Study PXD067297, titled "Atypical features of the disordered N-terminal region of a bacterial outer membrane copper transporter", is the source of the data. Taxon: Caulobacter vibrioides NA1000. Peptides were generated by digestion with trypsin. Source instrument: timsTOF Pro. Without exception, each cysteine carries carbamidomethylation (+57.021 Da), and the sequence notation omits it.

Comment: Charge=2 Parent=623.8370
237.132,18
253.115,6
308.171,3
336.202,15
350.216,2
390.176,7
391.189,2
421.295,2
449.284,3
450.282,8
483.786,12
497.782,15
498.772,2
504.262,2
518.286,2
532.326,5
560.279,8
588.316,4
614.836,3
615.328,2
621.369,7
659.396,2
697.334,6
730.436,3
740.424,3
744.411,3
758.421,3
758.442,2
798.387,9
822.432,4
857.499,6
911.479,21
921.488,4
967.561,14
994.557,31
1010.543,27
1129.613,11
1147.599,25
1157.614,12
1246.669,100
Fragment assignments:
253.12  y2 +YA
390.18  y3 +H
560.28  y5 +GL
697.33  y6 +H
798.39  y7 +T
911.48  y8 +L
1010.54  y9 +V
1147.60  y10 +H
237.13  b2 +VH
336.20  b3 +V
449.28  b4 +L
744.41  b7 +THG
857.50  b8 +L
994.56  b9 +H
497.78  b9^2
1157.61  b10 +Y
532.33  b5-H2O
614.84  parent-H2O^2
615.33  parent-NH3^2
1246.67  parent
308.17  HGL internal
350.22  HVL internal
Suggested sequence: VHVLTHGLHYA
Probability: 99%
Monoisotopic mass: 1245.6618 Da
Organism: Caulobacter vibrioides
Measured neutral mass: 1245.659 Da
Specificity: one end was not made by the enzyme
Order taken from the database: none